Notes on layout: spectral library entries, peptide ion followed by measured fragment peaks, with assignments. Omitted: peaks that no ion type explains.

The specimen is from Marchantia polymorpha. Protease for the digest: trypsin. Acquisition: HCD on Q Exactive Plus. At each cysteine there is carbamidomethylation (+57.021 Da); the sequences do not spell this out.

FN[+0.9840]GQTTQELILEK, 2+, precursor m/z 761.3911
101.071 211 Imm-Q
102.055 148 Imm-E
120.081 999 Imm-F
129.102 418 y1-H2O
130.086 279 y1-NH3
147.112 521 y1
173.055 140 internal-N[+0.9840]G
186.087 233 internal-GQ
215.139 268 internal-EL-CO
235.108 281 a2
243.132 254 internal-EL
258.144 160 y2-H2O
263.102 471 b2
276.155 247 y2
301.112 102 internal-N[+0.9840]GQ
320.122 152 b3
389.238 546 y3
448.181 144 b4
502.325 275 y4
615.405 156 y5
855.486 98 y7-NH3
872.509 222 y7
973.554 429 y8
1074.598 573 y9
1259.680 226 y11
Est. probability: 98%

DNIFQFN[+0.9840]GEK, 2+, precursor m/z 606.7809
101.072 20 Imm-Q
102.055 19 Imm-E
120.081 202 Imm-F
129.102 49 y1-H2O
130.086 36 y1-NH3
147.113 73 y1
202.082 120 a2
212.066 104 b2-H2O
213.050 96 b2-NH3
230.077 999 b2
233.164 69 internal-IF-CO
258.145 27 y2-H2O
261.159 48 internal-IF
263.101 20 internal-FN[+0.9840]
276.133 72 internal-FQ
298.140 113 y5²⁺
315.165 61 a3
333.176 182 y3
343.161 106 b3
448.204 99 y4
449.166 22 internal-FN[+0.9840]GE
595.271 217 y5
705.317 60 y6-H2O
706.305 152 y6-NH3
723.330 198 y6
852.387 20 y7-H2O
870.397 579 y7
983.479 83 y8
Est. probability: 99%